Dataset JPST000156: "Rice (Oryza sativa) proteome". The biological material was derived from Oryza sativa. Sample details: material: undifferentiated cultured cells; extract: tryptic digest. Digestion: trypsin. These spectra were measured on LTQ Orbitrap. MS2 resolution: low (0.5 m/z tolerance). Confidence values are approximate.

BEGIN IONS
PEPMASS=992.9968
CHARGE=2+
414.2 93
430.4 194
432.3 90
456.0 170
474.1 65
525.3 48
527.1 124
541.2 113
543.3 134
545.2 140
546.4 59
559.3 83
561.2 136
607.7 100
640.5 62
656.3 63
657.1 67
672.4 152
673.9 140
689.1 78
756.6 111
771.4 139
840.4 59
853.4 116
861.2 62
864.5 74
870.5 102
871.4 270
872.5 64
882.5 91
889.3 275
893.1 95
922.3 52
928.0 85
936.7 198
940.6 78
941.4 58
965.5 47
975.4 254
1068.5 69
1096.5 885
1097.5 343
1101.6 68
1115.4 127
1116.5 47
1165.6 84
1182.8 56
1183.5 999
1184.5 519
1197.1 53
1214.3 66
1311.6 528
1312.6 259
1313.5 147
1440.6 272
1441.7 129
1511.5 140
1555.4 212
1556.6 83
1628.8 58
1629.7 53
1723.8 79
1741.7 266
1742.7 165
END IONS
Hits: {"(ac)-ASGSEAEKSPEVVLEWPK": "99%"}
Molecular formula: C88H137N21O31; Cleavages seen: 14 of 17; Neutral mass: 1983.979 Da; Residues whose order the peaks leave open: S4-E5, P10-E11, P17-K18
Annotated peaks: y4 at 559.3, y5 +L at 672.4, y6 +V at 771.4, y7 +V at 870.5, y9 +PE at 1096.5, y10 +S at 1183.5, y11 +K at 1311.6, y12 +E at 1440.6, y13 +A at 1511.5, y13²⁺ at 756.6, y15²⁺ +SE at 864.5, y16²⁺ +G at 893.1, y17²⁺ +S at 936.7, b5 at 474.1, b6 +A at 545.2, b7 +E at 673.9, b9 +KS at 889.3, b11 +PE at 1115.4, b12 +V at 1214.3, b12²⁺ at 607.7, b15 +VLE at 1555.4, b16 +W at 1741.7, y4-H2O at 541.2, y7-NH3 at 853.4, y10-H2O at 1165.6, b5-H2O at 456.0, b6-H2O at 527.1, b16-H2O at 1723.8, a9 at 861.2, b16²⁺ or b9-H2O at 871.4, b6+i at 546.4, y9+i at 1097.5, b11+i at 1116.5, y10+i at 1184.5, y11+i at 1312.6, y12+i at 1441.7, b16+i at 1742.7